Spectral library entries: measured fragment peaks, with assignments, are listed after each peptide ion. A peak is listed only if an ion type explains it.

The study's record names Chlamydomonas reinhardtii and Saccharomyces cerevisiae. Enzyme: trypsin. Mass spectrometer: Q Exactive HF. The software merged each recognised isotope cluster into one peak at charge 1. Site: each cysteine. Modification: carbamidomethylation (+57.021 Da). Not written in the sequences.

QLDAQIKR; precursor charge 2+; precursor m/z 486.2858
84.045=0.21 = Q-NH3 immonium | 84.081=0.75 = K-NH3 immonium | 86.097=1.00 = L/I immonium | 88.040=0.12 = D immonium | 101.072=0.28 = a1
112.087=0.13 = R-NH3 immonium | 158.093=0.14 = y1-NH3 | 175.119=0.94 = y1 | 214.155=0.39 = a2 | 224.141=0.17 = b2-H2O
225.124=0.23 = b2-NH3 | 303.215=0.23 = y2 | 340.153=0.26 = b3-NH3 | 411.190=0.13 = b4-NH3 | 416.301=0.20 = y3
477.282=0.70 = prec-H2O²⁺ | 538.267=0.10 = b5-H2O | 544.358=0.19 = y4 | 615.395=0.50 = y5 | 730.425=0.69 = y6
How sure: 0.99

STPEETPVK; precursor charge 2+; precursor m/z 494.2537
70.066=0.29 = P immonium | 72.081=0.29 = V immonium | 84.045=0.05 = E-H2O immonium | 84.081=0.41 = K-NH3 immonium | 102.055=0.07 = E immonium
129.102=0.66 = y1-H2O | 130.086=0.13 = y1-NH3 | 147.113=0.35 = y1 | 161.092=0.29 = a2 | 189.087=0.22 = b2
343.234=0.17 = y3 | 356.147=0.05 = internal-PEE | 444.284=0.05 = y4 | 457.193=0.12 = internal-TPEE | 573.328=0.08 = y5
653.316=0.05 = internal-PEETPV | 702.371=0.19 = y6 | 799.420=1.00 = y7
How sure: 0.99

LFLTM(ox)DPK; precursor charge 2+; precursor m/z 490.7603
70.066=0.18 = P immonium | 74.061=0.05 = T immonium | 84.081=0.19 = K-NH3 immonium | 86.097=1.00 = L/I immonium | 120.081=0.62 = F immonium
129.102=0.31 = y1-H2O | 130.086=0.10 = y1-NH3 | 147.113=0.17 = y1 | 215.140=0.06 = internal-LT | 226.154=0.08 = y2-H2O
233.165=0.67 = a2 | 244.166=0.63 = y2 | 261.159=0.26 = b2 | 364.117=0.09 = internal-TM(ox)D | 477.199=0.07 = internal-LTM(ox)D
543.279=0.05 = y5-CH4SO | 607.274=0.16 = y5 | 656.362=0.19 = y6-CH4SO | 720.359=0.24 = y6 | 803.431=0.04 = y7-CH4SO
How sure: 0.99

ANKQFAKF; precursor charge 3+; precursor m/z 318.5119
84.045=0.14 = Q-NH3 immonium | 84.081=0.61 = K-NH3 immonium | 101.071=0.06 = Q immonium | 120.081=1.00 = F immonium | 166.087=0.39 = y1
169.061=0.06 = b2-NH3 | 186.089=0.06 = b2 | 214.119=0.05 = y5³⁺ | 294.182=0.26 = y2 | 314.183=0.06 = b3
365.220=0.14 = y3 | 425.219=0.09 = b4-NH3 | 433.233=0.05 = y7-NH3²⁺ | 512.290=0.06 = y4 | 623.324=0.08 = y5-NH3
How sure: 0.99